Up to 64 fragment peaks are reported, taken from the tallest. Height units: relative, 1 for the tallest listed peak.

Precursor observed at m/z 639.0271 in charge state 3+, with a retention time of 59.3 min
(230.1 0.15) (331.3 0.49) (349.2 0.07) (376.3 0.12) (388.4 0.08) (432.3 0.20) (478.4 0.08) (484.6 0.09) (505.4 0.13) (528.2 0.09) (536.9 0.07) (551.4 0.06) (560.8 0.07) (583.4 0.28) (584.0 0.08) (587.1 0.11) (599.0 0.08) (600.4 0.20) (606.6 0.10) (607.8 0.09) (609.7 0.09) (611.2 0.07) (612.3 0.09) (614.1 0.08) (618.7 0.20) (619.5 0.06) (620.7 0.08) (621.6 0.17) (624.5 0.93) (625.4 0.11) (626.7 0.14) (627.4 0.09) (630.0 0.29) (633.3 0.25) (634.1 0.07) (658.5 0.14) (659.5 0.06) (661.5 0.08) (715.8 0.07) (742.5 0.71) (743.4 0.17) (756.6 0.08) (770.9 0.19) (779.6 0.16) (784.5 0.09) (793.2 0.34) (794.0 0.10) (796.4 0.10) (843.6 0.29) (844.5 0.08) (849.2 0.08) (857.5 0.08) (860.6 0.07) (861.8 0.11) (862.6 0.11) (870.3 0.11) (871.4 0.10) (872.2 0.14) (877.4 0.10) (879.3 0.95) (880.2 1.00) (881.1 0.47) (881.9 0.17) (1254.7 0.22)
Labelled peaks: 376.3 = y1, 505.4 = y2, 661.5 = y3, 658.5 = y9^2, 742.5 = y11^2, 793.2 = y12^2, 331.3 = b1, 432.3 = b2, 600.4 = b4, 349.2 = b5^2, 796.4 = b6, 1254.7 = b10, 860.6 = y5-NH3, 551.4 = y7-H2O^2, 633.3 = parent-H2O^3
Best candidate: [+229.1629]-TTPAPVNQTDREK[+229.1629] [0.99]
PTMs: a TMT 6/10/11-plex tag on the N-terminus and a TMT 6/10/11-plex tag on K13
Molecular formula: C76[13C]8H141N21[15N]2O27
Precursor error: +1.0 ppm
Cleavages seen: 8 of 12
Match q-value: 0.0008
Protein's organism: Homo sapiens
Order not fixed by the main ion series: P3-A4, N7-D10

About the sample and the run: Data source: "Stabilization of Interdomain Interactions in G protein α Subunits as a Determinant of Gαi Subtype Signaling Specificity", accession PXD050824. The sample material stems from Homo sapiens. Enzymatic digestion was performed using trypsin. Tandem mass spectra were obtained on Orbitrap Fusion by means of CID fragmentation. Fragment tolerance: 0.5 m/z.